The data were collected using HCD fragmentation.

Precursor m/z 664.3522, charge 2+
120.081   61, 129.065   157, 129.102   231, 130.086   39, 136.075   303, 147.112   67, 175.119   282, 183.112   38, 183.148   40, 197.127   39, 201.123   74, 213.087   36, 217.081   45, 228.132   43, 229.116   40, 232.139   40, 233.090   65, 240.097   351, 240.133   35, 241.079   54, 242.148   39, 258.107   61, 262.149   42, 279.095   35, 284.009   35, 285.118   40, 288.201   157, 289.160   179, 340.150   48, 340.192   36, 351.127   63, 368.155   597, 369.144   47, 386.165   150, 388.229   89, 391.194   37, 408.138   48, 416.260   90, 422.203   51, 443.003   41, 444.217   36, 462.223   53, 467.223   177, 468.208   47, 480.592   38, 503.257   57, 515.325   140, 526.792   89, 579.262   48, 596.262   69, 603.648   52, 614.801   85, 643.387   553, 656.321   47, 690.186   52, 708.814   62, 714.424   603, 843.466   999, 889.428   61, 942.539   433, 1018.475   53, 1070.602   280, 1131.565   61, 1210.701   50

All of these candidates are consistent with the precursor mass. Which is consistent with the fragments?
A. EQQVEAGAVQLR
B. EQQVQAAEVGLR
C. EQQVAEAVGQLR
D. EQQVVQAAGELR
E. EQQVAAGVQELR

It's A: EQQVEAGAVQLR. Matched fragment ions of the b and y series: 11 for A, 7 for B, 9 for C, 7 for D and 7 for E.

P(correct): 99%
Ions assigned: internal AG (129.065), y1 (175.119), internal VE-CO (201.123), internal QV (228.132), internal VE (229.116), b2-H2O (240.097), b2-NH3 (241.079), internal QL (242.148), b2 (258.107), y2 (288.201), b3-H2O (368.155), b3-NH3 (369.144), b3 (386.165), y3 (416.260), b4-H2O (467.223), b4-NH3 (468.208), y4 (515.325), y10-H2O++ (526.792), b5-H2O (596.262), y6 (643.387), y7 (714.424), y8 (843.466), y9 (942.539), y10 (1070.602)